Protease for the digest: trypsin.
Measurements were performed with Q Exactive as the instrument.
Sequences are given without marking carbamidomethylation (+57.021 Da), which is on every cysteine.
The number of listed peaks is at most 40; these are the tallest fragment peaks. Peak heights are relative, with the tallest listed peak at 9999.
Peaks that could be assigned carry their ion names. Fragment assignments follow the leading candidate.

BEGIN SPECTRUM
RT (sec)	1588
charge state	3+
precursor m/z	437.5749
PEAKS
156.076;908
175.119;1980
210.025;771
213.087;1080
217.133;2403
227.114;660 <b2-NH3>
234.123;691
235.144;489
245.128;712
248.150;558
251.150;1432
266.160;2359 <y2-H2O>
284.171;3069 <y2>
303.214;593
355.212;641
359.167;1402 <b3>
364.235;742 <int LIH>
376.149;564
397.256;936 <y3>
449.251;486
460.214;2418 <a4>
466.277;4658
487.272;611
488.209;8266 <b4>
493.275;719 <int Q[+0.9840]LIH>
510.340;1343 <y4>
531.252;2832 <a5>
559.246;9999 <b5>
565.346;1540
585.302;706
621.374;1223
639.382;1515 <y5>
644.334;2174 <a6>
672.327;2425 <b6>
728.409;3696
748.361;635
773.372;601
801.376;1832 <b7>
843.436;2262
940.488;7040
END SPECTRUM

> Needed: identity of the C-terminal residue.
Lysine [K].

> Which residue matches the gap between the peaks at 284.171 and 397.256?
The observed gap, 113.085, agrees with the residue mass of leucine or isoleucine (L/I), 113.084.

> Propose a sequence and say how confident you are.
SRDEALQ[+0.9840]LIHK
Reliability: 0.99

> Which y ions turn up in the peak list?
y2, y3, y4 and y5.